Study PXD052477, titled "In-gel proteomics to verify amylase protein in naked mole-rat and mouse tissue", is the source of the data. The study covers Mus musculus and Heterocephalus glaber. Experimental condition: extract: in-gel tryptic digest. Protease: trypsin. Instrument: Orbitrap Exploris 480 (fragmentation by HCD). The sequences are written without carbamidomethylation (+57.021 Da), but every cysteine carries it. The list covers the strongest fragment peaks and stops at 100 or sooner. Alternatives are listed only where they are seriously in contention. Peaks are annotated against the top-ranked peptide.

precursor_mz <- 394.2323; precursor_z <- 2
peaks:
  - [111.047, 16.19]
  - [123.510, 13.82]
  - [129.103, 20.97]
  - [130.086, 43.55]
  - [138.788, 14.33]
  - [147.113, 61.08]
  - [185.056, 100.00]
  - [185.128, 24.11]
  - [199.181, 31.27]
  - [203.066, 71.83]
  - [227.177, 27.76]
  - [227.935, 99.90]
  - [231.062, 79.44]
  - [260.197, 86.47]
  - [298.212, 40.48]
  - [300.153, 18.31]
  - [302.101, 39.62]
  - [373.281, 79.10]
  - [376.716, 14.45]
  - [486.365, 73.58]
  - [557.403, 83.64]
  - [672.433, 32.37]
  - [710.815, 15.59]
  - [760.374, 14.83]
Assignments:
* 129.103 = y1-H2O+
* 130.086 = y1-NH3+
* 147.113 = y1+
* 185.128 = AL internal
* 199.181 = LL-CO internal
* 203.066 = a2+
* 227.177 = LL internal
* 231.062 = b2+
* 260.197 = y2+
* 298.212 = ALL internal
* 302.101 = b3+
* 373.281 = y3+
* 486.365 = y4+
* 557.403 = y5+
* 672.433 = y6+
Leading candidate: DDALLLK
Match confidence: 99%
Modified residues: none; Chemical formula: C35H62N8O12; Intensity explained: 72%; Bonds covered: 6 of 6; Measured neutral mass: 786.450 Da